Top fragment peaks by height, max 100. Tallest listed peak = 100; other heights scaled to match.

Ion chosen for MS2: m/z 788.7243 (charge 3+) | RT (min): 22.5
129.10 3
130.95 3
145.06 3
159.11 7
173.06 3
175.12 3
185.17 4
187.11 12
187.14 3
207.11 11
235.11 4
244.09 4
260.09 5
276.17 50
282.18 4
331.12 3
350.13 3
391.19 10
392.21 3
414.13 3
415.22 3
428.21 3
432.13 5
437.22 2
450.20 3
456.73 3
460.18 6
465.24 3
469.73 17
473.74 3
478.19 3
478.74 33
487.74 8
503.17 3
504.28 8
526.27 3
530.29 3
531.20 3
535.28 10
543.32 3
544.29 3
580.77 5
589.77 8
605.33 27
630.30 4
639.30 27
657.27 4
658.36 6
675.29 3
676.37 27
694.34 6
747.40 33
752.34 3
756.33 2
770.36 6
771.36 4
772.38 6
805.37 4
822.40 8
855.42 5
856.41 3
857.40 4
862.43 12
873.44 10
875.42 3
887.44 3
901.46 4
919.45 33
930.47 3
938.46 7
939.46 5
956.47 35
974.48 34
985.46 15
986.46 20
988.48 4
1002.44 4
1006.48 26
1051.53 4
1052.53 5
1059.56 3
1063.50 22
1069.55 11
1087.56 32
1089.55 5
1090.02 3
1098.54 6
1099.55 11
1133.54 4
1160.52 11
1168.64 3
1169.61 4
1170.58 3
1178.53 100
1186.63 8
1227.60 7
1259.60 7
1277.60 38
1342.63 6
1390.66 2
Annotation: y12 1178.53, y2 276.17, y13 1277.60, b9-H2O 956.47, b9 974.48, y9 919.45, b9-H2O++ 478.74, y7 747.40, b10 1087.56, y13++ 639.30, y5 605.33, y6 676.37, y10 1006.48, y11 1063.50, b2 187.11, y8 862.43, y12-H2O 1160.52, b10-H2O 1069.55, y3 391.19, b10-H2O++ 535.28, b8 873.44, y4 504.28, b11 1186.63, b9++ 487.74, y12++ 589.77, a2 159.11, b7 772.38, y6-H2O 658.36, b8-H2O 855.42, int. N[+0.9840]GS 260.09, y12-H2O++ 580.77, b3-H2O 282.18, int. GDA 244.09, y13-H2O++ 630.30, b11-NH3 1169.61, int. GS 145.06, y1 175.12, b4 415.22, b10++ 544.29, b5 543.32, b8-NH3 856.41, a10 1059.56, b8-H2O++ 428.21, int. N[+0.9840]G 173.06, int. DNT 331.12, b8++ 437.22
Assignment: VSIDKDNTTIVN[+0.9840]GSGDAATIDTR (confident)
Calculated mass: 2363.1452 Da | Error: +2.5 ppm | Intensity explained: 73% | Source protein: Chaperonin GroEL (groEL, F0RCC5) | Position in protein: 323-345 | Species: Cellulophaga lytica | Observed mass: 2363.151 Da

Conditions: Organisms in this study: Cellulophaga lytica and Pseudosulfitobacter pseudonitzschiae. Sample details: material: cells from agar colonies; medium: RMAR agar (1.2% agar). Protease: trypsin. Acquired on Orbitrap Exploris 480 with HCD.